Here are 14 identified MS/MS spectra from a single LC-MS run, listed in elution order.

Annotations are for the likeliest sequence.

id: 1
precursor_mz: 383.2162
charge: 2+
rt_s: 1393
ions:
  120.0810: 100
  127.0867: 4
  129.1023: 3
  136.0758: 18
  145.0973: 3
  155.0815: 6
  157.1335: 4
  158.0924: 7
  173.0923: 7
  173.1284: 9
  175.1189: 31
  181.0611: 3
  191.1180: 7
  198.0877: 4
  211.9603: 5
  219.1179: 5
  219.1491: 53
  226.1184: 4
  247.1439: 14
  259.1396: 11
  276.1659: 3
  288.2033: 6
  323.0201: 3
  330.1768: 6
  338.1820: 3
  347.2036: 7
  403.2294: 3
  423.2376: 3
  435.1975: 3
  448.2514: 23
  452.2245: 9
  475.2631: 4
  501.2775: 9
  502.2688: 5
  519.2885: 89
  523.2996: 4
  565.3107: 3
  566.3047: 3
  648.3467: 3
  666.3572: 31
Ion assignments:
  175.12 y1 +R
  276.17 y2 +T
  347.20 y3 +A
  448.25 y4 +T
  519.29 y5 +A
  666.36 y6 +F
  247.14 b2 +VF
  158.09 y1-NH3
  259.14 y2-NH3
  330.18 y3-NH3
  501.28 y5-H2O
  648.35 y6-H2O
  219.15 a2
  145.10 internal AT-CO
  155.08 internal AT-H2O
  173.09 internal AT
  120.08 immonium F
Peptide call: VFATATR
Probability: 99%
Modified residues: none
Formula: C34H56N10O10
Precursor mass error: -0.3 ppm
Bonds covered: 6 of 6
Neutral mass: 764.418 Da

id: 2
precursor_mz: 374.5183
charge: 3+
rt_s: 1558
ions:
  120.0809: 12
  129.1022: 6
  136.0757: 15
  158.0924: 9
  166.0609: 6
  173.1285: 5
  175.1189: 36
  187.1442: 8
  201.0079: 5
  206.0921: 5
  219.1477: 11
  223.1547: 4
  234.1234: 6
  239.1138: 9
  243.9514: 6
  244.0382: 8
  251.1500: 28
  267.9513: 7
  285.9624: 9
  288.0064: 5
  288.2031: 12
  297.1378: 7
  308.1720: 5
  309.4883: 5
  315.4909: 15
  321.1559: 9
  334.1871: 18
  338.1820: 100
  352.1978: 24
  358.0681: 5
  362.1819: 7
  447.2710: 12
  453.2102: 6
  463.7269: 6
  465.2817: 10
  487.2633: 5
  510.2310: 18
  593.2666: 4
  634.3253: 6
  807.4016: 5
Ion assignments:
  175.12 y1 +R
  338.18 y2 +Y
  453.21 y3 +D
  510.23 y4 +G
  251.15 b2 +LH
  352.20 b3 +T
  465.28 b4 +L
  158.09 y1-NH3
  321.16 y2-NH3
  593.27 y5-CH4SO
  807.40 y7-CH4SO
  334.19 b3-H2O
  447.27 b4-H2O
  223.15 a2
  239.11 internal HT
  136.08 immonium Y
Peptide call: LHTLM(+15.99)GDYR
Probability: 99%
Modified residues: oxidation on M5
Formula: C48H76N14O15S
Precursor mass error: -0.4 ppm
Bonds covered: 7 of 8
Neutral mass: 1120.533 Da

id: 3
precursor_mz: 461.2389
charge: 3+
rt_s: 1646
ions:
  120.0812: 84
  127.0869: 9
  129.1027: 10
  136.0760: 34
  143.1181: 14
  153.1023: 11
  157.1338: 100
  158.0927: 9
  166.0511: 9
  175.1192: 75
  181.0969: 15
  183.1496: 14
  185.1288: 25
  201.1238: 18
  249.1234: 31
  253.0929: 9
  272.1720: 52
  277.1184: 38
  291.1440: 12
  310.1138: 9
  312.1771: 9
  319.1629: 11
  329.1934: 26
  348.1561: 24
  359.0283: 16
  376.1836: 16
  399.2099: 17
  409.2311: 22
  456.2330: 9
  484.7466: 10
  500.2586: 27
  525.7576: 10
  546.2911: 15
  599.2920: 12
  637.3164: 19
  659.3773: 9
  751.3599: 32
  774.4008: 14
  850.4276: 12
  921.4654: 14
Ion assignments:
  175.12 y1 +R
  312.18 y2 +H
  399.21 y3 +S
  500.26 y4 +T
  637.32 y5 +H
  319.16 y5++
  751.36 y6 +N
  376.18 y6++
  850.43 y7 +V
  921.47 y8 +A
  525.76 y9++ +E
  599.29 y10++ +F
  185.13 b2 +AL
  158.09 y1-NH3
  157.13 a2
  249.12 internal FE-CO
  277.12 internal FE
  348.16 internal FEA
  120.08 immonium F
Peptide call: ALFEAVNHTSHR
Probability: 99%
Modified residues: none
Formula: C60H92N20O18
Precursor mass error: +3.6 ppm
Bonds covered: 10 of 11
Neutral mass: 1380.695 Da

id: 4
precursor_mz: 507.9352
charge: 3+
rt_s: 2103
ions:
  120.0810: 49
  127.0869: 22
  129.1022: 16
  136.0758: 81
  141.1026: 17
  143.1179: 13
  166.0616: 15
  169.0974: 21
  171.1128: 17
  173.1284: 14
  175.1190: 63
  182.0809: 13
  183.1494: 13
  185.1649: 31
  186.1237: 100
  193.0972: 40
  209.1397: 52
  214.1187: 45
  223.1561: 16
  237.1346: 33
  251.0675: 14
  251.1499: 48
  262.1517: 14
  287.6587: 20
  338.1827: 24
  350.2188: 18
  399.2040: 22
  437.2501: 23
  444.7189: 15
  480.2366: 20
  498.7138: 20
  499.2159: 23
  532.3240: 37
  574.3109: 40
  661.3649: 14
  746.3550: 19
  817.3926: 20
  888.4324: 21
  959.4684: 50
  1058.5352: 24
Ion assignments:
  175.12 y1 +R
  338.18 y2 +Y
  437.25 y3 +V
  574.31 y4 +H
  287.66 y4++
  746.36 y6 +GD
  817.39 y7 +A
  888.43 y8 +A
  444.72 y8++
  959.47 y9 +A
  480.24 y9++
  1058.54 y10 +V
  399.20 y11+++ +H
  214.12 b2 +NV
  186.12 a2
  143.12 internal VA-CO
  171.11 internal VA
  209.14 internal HV-CO
  223.16 internal LH-CO
  237.13 internal HV
  251.15 internal LH
  350.22 internal VLH
  136.08 immonium Y
Peptide call: NVLHVAAAGDHVYR
Probability: 99%
Modified residues: none
Formula: C67H104N22O19
Precursor mass error: -0.7 ppm
Bonds covered: 11 of 13
Neutral mass: 1520.784 Da

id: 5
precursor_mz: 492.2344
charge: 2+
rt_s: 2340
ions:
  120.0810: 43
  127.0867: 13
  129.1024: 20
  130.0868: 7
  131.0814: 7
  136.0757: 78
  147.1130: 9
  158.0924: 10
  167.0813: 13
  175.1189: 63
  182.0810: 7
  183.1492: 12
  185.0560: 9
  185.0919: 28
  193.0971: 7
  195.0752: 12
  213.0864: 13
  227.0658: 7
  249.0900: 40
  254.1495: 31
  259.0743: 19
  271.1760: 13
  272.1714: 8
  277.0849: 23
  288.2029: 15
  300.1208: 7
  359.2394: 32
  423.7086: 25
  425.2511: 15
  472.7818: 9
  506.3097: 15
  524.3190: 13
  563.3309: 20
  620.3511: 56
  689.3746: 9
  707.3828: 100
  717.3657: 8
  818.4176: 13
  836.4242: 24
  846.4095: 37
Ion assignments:
  175.12 y1 +R
  288.20 y2 +L
  359.24 y3 +A
  506.31 y4 +F
  563.33 y5 +G
  620.35 y6 +G
  707.38 y7 +S
  836.42 y8 +E
  277.08 b2 +M(+15.99)E
  158.09 y1-NH3
  271.18 y2-NH3
  689.37 y7-H2O
  818.42 y8-H2O
  213.09 b2-CH4SO
  259.07 b2-H2O
  300.12 b3-CH4SO
  249.09 a2
  120.08 immonium F
Peptide call: M(+15.99)ESGGFALR
Probability: 99%
Modified residues: oxidation on M1
Formula: C41H66N12O14S
Precursor mass error: +0.0 ppm
Bonds covered: 8 of 8
Neutral mass: 982.454 Da

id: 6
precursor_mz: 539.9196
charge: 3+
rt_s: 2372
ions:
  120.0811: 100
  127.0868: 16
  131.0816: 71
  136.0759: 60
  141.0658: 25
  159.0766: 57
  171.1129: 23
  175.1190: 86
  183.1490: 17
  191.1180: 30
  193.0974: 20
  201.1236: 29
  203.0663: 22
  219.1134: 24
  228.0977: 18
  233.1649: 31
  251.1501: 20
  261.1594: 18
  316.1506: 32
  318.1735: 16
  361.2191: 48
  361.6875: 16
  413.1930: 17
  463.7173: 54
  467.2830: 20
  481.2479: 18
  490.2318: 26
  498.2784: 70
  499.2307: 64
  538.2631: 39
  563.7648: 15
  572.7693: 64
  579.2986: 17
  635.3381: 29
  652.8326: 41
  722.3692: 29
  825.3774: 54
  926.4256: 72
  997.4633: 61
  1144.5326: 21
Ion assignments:
  175.12 y1 +R
  361.22 y3 +SV
  498.28 y4 +H
  635.34 y5 +H
  318.17 y5++
  722.37 y6 +S
  361.69 y6++
  825.38 y7 +C
  413.19 y7++
  926.43 y8 +T
  463.72 y8++
  997.46 y9 +A
  499.23 y9++
  1144.53 y10 +F
  572.77 y10++
  159.08 b2 +GT
  481.25 y4-NH3
  490.23 y9-H2O++
  563.76 y10-H2O++
  141.07 b2-H2O
  228.10 b3-H2O
  131.08 a2
  191.12 internal FA-CO
  203.07 internal SD
  219.11 internal FA
  233.16 internal LF-CO
  261.16 internal LF
  316.15 internal SDL
  120.08 immonium F
Peptide call: GTSDLFATCSHHSVR
Probability: 90%
Neutral mass: 1616.737 Da

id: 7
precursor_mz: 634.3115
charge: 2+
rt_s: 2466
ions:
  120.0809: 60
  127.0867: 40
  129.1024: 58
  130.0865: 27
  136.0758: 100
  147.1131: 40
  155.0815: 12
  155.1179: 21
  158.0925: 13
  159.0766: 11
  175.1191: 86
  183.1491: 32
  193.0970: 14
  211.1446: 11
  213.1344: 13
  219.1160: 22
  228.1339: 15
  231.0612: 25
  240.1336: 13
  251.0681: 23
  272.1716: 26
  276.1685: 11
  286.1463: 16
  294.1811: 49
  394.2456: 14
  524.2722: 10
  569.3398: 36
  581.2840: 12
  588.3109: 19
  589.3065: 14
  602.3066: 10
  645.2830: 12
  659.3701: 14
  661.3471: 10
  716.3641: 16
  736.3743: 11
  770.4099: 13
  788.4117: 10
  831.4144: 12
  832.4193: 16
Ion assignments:
  147.11 y1 +K
  294.18 y2 +F
  524.27 y4 +TE
  770.41 y6 +FV
  645.28 b5
  129.10 y1-H2O
  130.09 y1-NH3
  581.28 b5-CH4SO
  219.12 a2
  120.08 immonium F
Peptide call: M(+15.99)VNHFVTEFK
Probability: 99%
Modified residues: oxidation on M1
Formula: C58H86N14O16S
Precursor mass error: +1.4 ppm
Bonds covered: 5 of 9
Neutral mass: 1266.608 Da

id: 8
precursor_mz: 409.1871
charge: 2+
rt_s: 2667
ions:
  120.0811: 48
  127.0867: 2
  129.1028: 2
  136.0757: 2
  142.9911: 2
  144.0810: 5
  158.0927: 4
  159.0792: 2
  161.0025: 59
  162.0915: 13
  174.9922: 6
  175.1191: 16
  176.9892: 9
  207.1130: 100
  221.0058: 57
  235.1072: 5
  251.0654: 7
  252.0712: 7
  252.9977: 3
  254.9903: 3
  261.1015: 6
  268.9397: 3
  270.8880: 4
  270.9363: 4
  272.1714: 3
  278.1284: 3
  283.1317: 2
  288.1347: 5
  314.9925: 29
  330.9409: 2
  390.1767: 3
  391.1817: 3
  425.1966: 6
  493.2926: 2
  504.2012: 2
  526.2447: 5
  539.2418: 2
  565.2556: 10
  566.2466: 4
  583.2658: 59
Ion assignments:
  175.12 y1 +R
  278.13 y2 +C
  425.20 y3 +F
  526.24 y4 +T
  583.27 y5 +G
  235.11 b2 +SF
  158.09 y1-NH3
  261.10 y2-NH3
  565.26 y5-H2O
  283.13 y5-H2O++
  207.11 a2
  120.08 immonium F
Peptide call: SFGTFCR
Probability: 90%
Neutral mass: 816.360 Da

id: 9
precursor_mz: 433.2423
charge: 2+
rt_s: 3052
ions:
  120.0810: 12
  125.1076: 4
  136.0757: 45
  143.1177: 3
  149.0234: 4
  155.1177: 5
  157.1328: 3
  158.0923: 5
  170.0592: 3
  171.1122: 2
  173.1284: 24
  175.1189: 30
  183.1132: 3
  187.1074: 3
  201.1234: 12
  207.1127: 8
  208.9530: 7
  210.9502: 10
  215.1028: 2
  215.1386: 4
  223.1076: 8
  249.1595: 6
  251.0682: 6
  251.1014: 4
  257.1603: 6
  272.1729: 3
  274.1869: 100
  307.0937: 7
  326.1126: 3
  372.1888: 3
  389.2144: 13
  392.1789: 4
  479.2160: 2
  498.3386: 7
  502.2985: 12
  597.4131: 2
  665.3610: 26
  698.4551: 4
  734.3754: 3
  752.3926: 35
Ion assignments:
  175.12 y1 +R
  274.19 y2 +V
  389.21 y3 +D
  502.30 y4 +L
  665.36 y5 +Y
  752.39 y6 +S
  201.12 b2 +LS
  158.09 y1-NH3
  257.16 y2-NH3
  372.19 y3-NH3
  183.11 b2-H2O
  173.13 a2
  187.11 internal DV-CO
  215.10 internal DV
  223.11 internal SY-CO
  251.10 internal SY
  392.18 internal YLD
  479.22 internal SYLD
  136.08 immonium Y
Peptide call: LSYLDVR
Probability: 99%
Modified residues: none
Formula: C39H64N10O12
Precursor mass error: -0.5 ppm
Bonds covered: 6 of 6
Neutral mass: 864.470 Da

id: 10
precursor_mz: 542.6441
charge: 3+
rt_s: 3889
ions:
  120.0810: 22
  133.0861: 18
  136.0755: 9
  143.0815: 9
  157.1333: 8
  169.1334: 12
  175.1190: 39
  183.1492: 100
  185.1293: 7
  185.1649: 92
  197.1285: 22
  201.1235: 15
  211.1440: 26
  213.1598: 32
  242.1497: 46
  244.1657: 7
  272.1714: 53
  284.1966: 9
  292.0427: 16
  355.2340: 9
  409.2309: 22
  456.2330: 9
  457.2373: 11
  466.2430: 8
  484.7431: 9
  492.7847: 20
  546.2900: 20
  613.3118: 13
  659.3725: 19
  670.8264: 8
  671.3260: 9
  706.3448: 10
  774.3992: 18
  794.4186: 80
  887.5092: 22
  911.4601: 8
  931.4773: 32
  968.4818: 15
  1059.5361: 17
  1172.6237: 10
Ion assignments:
  175.12 y1 +R
  794.42 y6
  931.48 y7 +H
  466.24 y7++
  1059.54 y8 +Q
  1172.62 y9 +I
  213.16 b2 +VI
  284.20 b3 +A
  355.23 b4 +A
  457.24 y7-H2O++
  185.16 a2
  242.15 internal AAV
  120.08 immonium F
Peptide call: VIAAVIQHPVFFER
Probability: 99%
Modified residues: none
Formula: C78H120N20O18
Precursor mass error: +0.9 ppm
Bonds covered: 8 of 13
Neutral mass: 1624.910 Da

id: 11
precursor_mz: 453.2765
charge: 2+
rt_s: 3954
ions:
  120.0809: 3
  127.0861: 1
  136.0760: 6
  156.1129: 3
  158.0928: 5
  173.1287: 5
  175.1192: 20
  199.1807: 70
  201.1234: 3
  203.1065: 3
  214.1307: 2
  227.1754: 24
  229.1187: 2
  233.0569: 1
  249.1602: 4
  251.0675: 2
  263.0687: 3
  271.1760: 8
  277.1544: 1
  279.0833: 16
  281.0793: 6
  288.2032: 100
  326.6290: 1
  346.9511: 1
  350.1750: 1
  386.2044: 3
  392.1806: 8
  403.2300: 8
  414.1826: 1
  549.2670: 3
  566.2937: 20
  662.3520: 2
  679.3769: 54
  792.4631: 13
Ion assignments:
  175.12 y1 +R
  288.20 y2 +L
  403.23 y3 +D
  566.29 y4 +Y
  679.38 y5 +L
  792.46 y6 +L
  227.18 b2 +LL
  158.09 y1-NH3
  271.18 y2-NH3
  386.20 y3-NH3
  549.27 y4-NH3
  662.35 y5-NH3
  199.18 a2
  201.12 internal DL-CO
  229.12 internal DL
  249.16 internal LY-CO
  277.15 internal LY
  392.18 internal LYD
  136.08 immonium Y
Peptide call: LLLYDLR
Probability: 99%
Modified residues: none
Formula: C43H72N10O11
Precursor mass error: +0.3 ppm
Bonds covered: 6 of 6
Neutral mass: 904.538 Da

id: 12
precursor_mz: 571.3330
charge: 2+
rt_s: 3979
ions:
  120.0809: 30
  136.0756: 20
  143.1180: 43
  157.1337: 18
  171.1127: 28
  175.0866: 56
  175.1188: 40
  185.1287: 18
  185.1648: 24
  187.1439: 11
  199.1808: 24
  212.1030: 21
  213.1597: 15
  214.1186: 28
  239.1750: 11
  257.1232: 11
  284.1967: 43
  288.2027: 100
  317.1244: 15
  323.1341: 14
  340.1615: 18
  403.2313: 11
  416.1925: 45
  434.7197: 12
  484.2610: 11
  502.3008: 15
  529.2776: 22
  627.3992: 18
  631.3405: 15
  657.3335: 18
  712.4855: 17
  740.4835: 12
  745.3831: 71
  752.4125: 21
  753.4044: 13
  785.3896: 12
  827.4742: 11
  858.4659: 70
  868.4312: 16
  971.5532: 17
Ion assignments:
  175.12 y1 +R
  288.20 y2 +L
  403.23 y3 +D
  502.30 y4 +V
  631.34 y5 +E
  745.38 y6 +N
  858.47 y7 +L
  971.55 y8 +I
  171.11 b2 +GL
  284.20 b3 +I
  143.12 a2
Peptide call: GLILNEVDLR
Probability: 99%
Modified residues: none
Formula: C50H88N14O16
Precursor mass error: +1.0 ppm
Bonds covered: 8 of 9
Neutral mass: 1140.651 Da

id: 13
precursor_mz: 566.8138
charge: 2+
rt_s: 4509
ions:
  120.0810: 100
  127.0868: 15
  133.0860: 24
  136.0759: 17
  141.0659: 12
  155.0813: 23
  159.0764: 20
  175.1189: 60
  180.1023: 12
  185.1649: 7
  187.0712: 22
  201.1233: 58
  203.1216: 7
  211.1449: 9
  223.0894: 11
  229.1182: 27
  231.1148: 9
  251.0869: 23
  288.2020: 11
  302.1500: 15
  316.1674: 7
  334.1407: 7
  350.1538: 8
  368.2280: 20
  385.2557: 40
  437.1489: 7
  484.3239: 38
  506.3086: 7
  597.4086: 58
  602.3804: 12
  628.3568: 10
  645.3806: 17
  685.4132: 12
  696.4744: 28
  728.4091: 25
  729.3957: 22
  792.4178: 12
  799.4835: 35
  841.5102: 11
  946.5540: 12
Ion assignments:
  175.12 y1 +R
  288.20 y2 +L
  385.26 y3 +P
  484.32 y4 +V
  597.41 y5 +L
  696.47 y6 +V
  799.48 y7 +C
  946.55 y8 +F
  187.07 b2 +GE
  334.14 b3 +F
  437.15 b4 +C
  368.23 y3-NH3
  159.08 a2
  211.14 internal PL
  223.09 internal FC-CO
  251.09 internal FC
  316.17 internal CVL
  350.15 internal FCV
  120.08 immonium F
Peptide call: GEFCVLVPLR
Probability: 90%
Neutral mass: 1131.613 Da

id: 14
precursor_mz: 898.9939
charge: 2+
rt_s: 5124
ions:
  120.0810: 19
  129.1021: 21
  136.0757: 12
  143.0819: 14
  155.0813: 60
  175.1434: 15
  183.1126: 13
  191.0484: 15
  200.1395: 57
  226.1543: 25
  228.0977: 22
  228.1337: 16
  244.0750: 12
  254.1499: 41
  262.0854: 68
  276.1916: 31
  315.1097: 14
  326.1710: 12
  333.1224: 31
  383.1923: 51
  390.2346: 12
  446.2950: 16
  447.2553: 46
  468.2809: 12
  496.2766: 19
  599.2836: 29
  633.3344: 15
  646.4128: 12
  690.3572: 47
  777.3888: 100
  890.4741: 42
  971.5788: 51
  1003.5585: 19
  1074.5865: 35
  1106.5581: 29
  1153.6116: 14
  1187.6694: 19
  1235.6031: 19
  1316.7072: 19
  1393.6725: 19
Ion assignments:
  446.30 y4
  646.41 y6 +SL
  971.58 y9 +PVE
  1074.59 y10 +C
  1187.67 y11 +L
  1316.71 y12 +E
  228.13 b2 +NL
  129.10 y1-H2O
  200.14 a2
  890.47 precursor-NH3++
  254.15 internal PGV
  326.17 internal PVE
  383.19 internal PGVE
  496.28 internal PGVEL
  599.28 internal PGVELC
Peptide call: NLPGVELCPVESLSVLK
Probability: 90%
Neutral mass: 1795.973 Da

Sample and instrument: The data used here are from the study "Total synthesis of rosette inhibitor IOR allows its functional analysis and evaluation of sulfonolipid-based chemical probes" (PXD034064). Digest: trypsin.